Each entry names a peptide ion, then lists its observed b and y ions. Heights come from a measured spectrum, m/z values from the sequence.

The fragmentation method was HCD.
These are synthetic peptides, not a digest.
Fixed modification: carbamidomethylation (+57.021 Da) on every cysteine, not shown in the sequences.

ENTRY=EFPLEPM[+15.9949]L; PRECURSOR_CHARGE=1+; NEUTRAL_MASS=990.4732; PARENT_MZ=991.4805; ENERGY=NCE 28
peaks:
277.118 / 2 <b(2)>
279.137 / 6 <y(2)>
374.171 / 2 <b(3)>
376.190 / 100 <y(3)>
505.233 / 2 <y(4)>
616.298 / 7 <b(5)>
715.370 / 23 <y(6)>

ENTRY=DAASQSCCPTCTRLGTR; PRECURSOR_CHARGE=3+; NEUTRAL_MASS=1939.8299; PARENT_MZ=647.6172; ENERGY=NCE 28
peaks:
175.119 / 5 <y(1)>
187.071 / 41 <b(2)>
258.108 / 26 <b(3)>
345.140 / 7 <b(4)>
432.229 / 2 <y(7)^2+>
473.199 / 2 <b(5)>
482.753 / 2 <y(8)^2+>
531.280 / 29 <y(9)^2+>
611.295 / 16 <y(10)^2+>
691.310 / 40 <y(11)^2+>
734.826 / 100 <y(12)^2+>
798.856 / 47 <y(13)^2+>
842.372 / 78 <y(14)^2+>
877.890 / 33 <y(15)^2+>

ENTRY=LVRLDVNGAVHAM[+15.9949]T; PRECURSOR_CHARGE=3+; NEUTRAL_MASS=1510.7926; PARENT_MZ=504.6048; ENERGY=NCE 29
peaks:
120.066 / 28 <y(1)>
213.160 / 6 <b(2)>
267.101 / 3 <y(2)>
299.190 / 22 <b(5)^2+>
338.138 / 5 <y(3)>
348.724 / 3 <b(6)^2+>
351.666 / 1 <y(7)^2+>
369.261 / 4 <b(3)>
405.745 / 3 <b(7)^2+>
408.687 / 2 <y(8)^2+>
434.256 / 3 <b(8)^2+>
475.197 / 16 <y(4)>
482.345 / 2 <b(4)>
574.265 / 24 <y(5)>
587.838 / 4 <b(11)^2+>
597.372 / 100 <b(5)>
645.302 / 11 <y(6)>
650.327 / 7 <y(12)^2+>
696.440 / 53 <b(6)>
696.874 / 3 <b(13)^2+>
699.862 / 4 <y(13)^2+>
702.324 / 34 <y(7)>
810.483 / 4 <b(7)>
816.367 / 7 <y(8)>
867.505 / 4 <b(8)>
938.542 / 2 <b(9)>

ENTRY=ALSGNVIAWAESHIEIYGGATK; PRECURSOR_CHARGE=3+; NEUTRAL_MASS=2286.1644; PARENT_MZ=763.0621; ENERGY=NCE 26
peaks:
147.113 / 3 <y(1)>
185.128 / 36 <b(2)>
248.160 / 6 <y(2)>
272.160 / 6 <b(3)>
376.219 / 6 <y(4)>
433.241 / 7 <y(5)>
542.293 / 17 <b(6)>
588.306 / 6 <y(11)^2+>
596.304 / 12 <y(6)>
652.828 / 5 <y(12)^2+>
688.346 / 13 <y(13)^2+>
709.388 / 6 <y(7)>
726.414 / 3 <b(8)>
781.386 / 32 <y(14)^2+>
816.904 / 54 <y(15)^2+>
838.430 / 9 <y(8)>
873.446 / 100 <y(16)^2+>
912.494 / 5 <b(9)>
922.981 / 24 <y(17)^2+>
951.515 / 8 <y(9)>
980.002 / 4 <y(18)^2+>
1008.513 / 26 <y(19)^2+>
1052.029 / 90 <y(20)^2+>
1088.573 / 3 <y(10)>
1175.605 / 6 <y(11)>
1304.648 / 8 <y(12)>
1375.685 / 7 <y(13)>
1561.765 / 6 <y(14)>
1632.802 / 6 <y(15)>

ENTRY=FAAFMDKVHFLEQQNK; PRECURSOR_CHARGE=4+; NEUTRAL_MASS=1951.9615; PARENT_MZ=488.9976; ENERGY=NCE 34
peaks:
147.113 / 57 <y(1)>
219.113 / 76 <b(2)>
261.156 / 44 <y(2)>
290.150 / 35 <b(3)>
380.203 / 3 <y(6)^2+>
389.214 / 11 <y(3)>
437.218 / 4 <b(4)>
453.738 / 7 <y(7)^2+>
506.257 / 3 <y(12)^3+>
517.273 / 17 <y(4)>
522.267 / 13 <y(8)^2+>
524.258 / 12 <b(9)^2+>
555.280 / 28 <y(13)^3+>
571.801 / 7 <y(9)^2+>
578.959 / 17 <y(14)^3+>
597.792 / 3 <b(10)^2+>
602.638 / 6 <y(15)^3+>
635.849 / 19 <y(10)^2+>
646.315 / 49 <y(5)>
693.362 / 41 <y(11)^2+>
758.882 / 65 <y(12)^2+>
759.400 / 100 <y(6)>
811.381 / 3 <b(7)>
832.417 / 32 <y(13)^2+>
867.935 / 5 <y(14)^2+>
906.468 / 33 <y(7)>
910.449 / 5 <b(8)>
1043.527 / 30 <y(8)>
1047.508 / 3 <b(9)>
1142.595 / 10 <y(9)>

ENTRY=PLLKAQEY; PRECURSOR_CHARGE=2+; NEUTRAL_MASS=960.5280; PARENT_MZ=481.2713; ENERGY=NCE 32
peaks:
182.081 / 100 <y(1)>
211.144 / 86 <b(2)>
311.124 / 10 <y(2)>
324.228 / 29 <b(3)>
326.213 / 4 <b(6)^2+>
390.734 / 12 <b(7)^2+>
452.323 / 14 <b(4)>
510.219 / 10 <y(4)>
523.360 / 10 <b(5)>
638.314 / 43 <y(5)>
651.419 / 15 <b(6)>
751.398 / 89 <y(6)>
780.461 / 15 <b(7)>
864.483 / 43 <y(7)>

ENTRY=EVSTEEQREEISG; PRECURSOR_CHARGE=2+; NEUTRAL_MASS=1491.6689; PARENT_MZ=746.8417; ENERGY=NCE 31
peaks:
163.071 / 77 <y(2)>
229.118 / 54 <b(2)>
276.155 / 12 <y(3)>
609.268 / 30 <b(10)^2+>
690.342 / 15 <y(6)>
818.400 / 19 <y(7)>
947.443 / 48 <y(8)>
1076.485 / 31 <y(9)>
1177.533 / 31 <y(10)>
1217.528 / 80 <b(10)>
1264.565 / 100 <y(11)>
1330.612 / 19 <b(11)>

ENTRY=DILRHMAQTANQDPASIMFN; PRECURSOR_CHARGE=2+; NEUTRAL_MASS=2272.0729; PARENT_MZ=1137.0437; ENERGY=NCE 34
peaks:
133.061 / 26 <y(1)>
229.118 / 17 <b(2)>
280.129 / 32 <y(2)>
498.303 / 40 <b(4)>
569.295 / 12 <b(10)^2+>
626.317 / 33 <b(11)^2+>
635.362 / 23 <b(5)>
682.323 / 7 <y(6)>
690.346 / 32 <b(12)^2+>
747.860 / 100 <b(13)^2+>
766.403 / 39 <b(6)>
796.386 / 9 <b(14)^2+>
837.440 / 36 <b(7)>
965.499 / 30 <b(8)>
1066.546 / 12 <b(9)>
1137.583 / 37 <b(10)>

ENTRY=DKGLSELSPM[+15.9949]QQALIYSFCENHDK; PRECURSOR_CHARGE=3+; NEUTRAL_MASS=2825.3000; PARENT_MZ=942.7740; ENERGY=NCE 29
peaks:
147.113 / 8 <y(1)>
200.103 / 3 <y(3)^2+>
244.129 / 9 <b(2)>
257.124 / 6 <y(4)^2+>
301.151 / 6 <b(3)>
399.199 / 16 <y(3)>
414.235 / 14 <b(4)>
464.243 / 5 <b(9)^2+>
475.195 / 10 <y(7)^2+>
513.242 / 16 <y(4)>
518.711 / 7 <y(8)^2+>
600.243 / 11 <y(9)^2+>
601.790 / 6 <b(11)^2+>
630.309 / 12 <b(6)>
642.284 / 12 <y(5)>
665.819 / 19 <b(12)^2+>
701.338 / 49 <b(13)^2+>
743.393 / 40 <b(7)>
757.880 / 10 <b(14)^2+>
802.315 / 21 <y(6)>
830.425 / 48 <b(8)>
949.383 / 34 <y(7)>
998.948 / 8 <y(16)^2+>
1036.415 / 59 <y(8)>
1042.464 / 7 <y(17)^2+>
1074.514 / 10 <b(10)>
1157.540 / 4 <b(20)^2+>
1199.479 / 100 <y(9)>
1312.563 / 38 <y(10)>
1401.668 / 7 <b(13)>
1425.647 / 22 <y(11)>
1496.684 / 17 <y(12)>

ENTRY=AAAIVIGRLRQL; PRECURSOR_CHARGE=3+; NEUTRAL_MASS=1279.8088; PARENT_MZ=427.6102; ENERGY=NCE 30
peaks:
143.081 / 19 <b(2)>
214.119 / 6 <b(3)>
371.738 / 2 <y(6)^2+>
428.280 / 10 <y(7)^2+>
477.814 / 46 <y(8)^2+>
534.356 / 32 <y(9)^2+>
569.875 / 100 <y(10)^2+>
605.393 / 30 <y(11)^2+>

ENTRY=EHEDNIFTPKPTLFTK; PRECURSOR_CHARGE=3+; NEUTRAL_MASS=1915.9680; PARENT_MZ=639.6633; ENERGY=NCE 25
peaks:
147.113 / 13 <y(1)>
248.160 / 17 <y(2)>
267.109 / 47 <b(2)>
395.229 / 3 <y(3)>
396.151 / 10 <b(3)>
466.284 / 33 <y(8)^2+>
516.808 / 20 <y(9)^2+>
590.342 / 7 <y(10)^2+>
625.221 / 10 <b(5)>
703.906 / 10 <y(12)^2+>
706.413 / 37 <y(6)>
738.305 / 20 <b(6)>
761.419 / 27 <y(13)^2+>
825.940 / 100 <y(14)^2+>
834.508 / 3 <y(7)>
885.374 / 13 <b(7)>
885.938 / 3 <b(15)^2+>
931.561 / 37 <y(8)>
986.421 / 10 <b(8)>
1032.609 / 10 <y(9)>
1179.677 / 7 <y(10)>

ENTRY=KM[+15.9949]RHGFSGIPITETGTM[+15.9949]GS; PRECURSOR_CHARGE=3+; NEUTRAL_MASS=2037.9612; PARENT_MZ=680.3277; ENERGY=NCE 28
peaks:
106.050 / 11 <y(1)>
163.071 / 15 <y(2)>
310.107 / 25 <y(3)>
411.154 / 8 <y(4)>
430.713 / 3 <b(7)^2+>
459.224 / 13 <b(8)^2+>
468.176 / 5 <y(5)>
515.766 / 100 <b(9)^2+>
564.293 / 16 <b(10)^2+>
569.224 / 14 <y(6)>
620.835 / 48 <b(11)^2+>
671.358 / 27 <b(12)^2+>
735.880 / 50 <b(13)^2+>
786.404 / 22 <b(14)^2+>
814.914 / 26 <b(15)^2+>
865.438 / 39 <b(16)^2+>
917.441 / 4 <b(8)>
938.956 / 19 <b(17)^2+>
1009.451 / 7 <y(10)>
1030.525 / 28 <b(9)>